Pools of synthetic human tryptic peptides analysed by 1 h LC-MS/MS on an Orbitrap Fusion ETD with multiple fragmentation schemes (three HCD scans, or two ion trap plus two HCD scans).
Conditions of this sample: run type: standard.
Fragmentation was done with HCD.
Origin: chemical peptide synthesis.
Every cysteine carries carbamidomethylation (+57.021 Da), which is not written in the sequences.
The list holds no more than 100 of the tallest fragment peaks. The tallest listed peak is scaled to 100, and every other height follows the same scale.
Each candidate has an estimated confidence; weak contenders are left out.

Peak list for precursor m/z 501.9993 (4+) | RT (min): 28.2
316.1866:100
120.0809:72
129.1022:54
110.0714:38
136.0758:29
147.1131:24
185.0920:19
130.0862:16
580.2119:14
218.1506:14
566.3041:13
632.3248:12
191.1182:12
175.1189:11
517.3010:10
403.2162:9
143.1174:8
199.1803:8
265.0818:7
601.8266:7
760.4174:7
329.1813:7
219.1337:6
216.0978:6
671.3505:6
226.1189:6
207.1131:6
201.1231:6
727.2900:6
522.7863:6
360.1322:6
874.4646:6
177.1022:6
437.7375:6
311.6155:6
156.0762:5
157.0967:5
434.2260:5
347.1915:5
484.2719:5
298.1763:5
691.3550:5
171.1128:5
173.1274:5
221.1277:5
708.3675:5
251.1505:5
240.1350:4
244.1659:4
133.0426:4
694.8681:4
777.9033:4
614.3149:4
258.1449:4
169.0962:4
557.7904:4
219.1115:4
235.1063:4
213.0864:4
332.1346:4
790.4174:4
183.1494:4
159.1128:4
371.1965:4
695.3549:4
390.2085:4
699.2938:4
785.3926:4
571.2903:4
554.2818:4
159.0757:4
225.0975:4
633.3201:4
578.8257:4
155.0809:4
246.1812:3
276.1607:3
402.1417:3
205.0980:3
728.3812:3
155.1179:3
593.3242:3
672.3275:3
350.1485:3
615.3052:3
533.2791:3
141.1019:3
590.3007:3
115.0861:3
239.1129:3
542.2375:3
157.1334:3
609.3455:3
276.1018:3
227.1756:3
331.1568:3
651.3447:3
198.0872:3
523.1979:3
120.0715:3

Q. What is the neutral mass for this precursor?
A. Using (m/z − 1.00728) × 4, the mass is 2003.968 Da.

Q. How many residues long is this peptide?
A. It has 19 residues.

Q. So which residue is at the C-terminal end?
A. Lysine (K)

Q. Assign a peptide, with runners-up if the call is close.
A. NPSHYGFASGLNKDGIEAK
Assignment confidence: very strong, 99%

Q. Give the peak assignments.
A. y1 147.1131, y2 218.1506, y3 347.1915, y5 517.3010, y6 632.3248, y7 760.4174, y8 874.4646, y8²⁺ 437.7375, y10²⁺ 522.7863, y11²⁺ 566.3041, y12²⁺ 601.8266, y15²⁺ 785.3926, y1-H2O 129.1022, y1-NH3 130.0862, y2-NH3 201.1231, y3-H2O 329.1813, y6-H2O 614.3149, y6-NH3 615.3052, y11-NH3²⁺ 557.7904, y14-H2O²⁺ 694.8681, y14-NH3²⁺ 695.3549, ASG-H2O internal 198.0872, ASG internal 216.0978, SGL-H2O internal 240.1350, SGL internal 258.1449, PSHYG internal 542.2375, immonium H 110.0714, immonium F 120.0809, immonium Y 136.0758

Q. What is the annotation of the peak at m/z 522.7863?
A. The signal at m/z 522.7863 is annotated y10²⁺: the last 10 residues (GLNKDGIEAK), charge 2+.

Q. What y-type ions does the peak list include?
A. y1, y2, y3, y5, y6, y7, y8, y10, y11, y12 and y15.

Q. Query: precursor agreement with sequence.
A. Computed m/z 501.9998, giving -1.0 ppm error.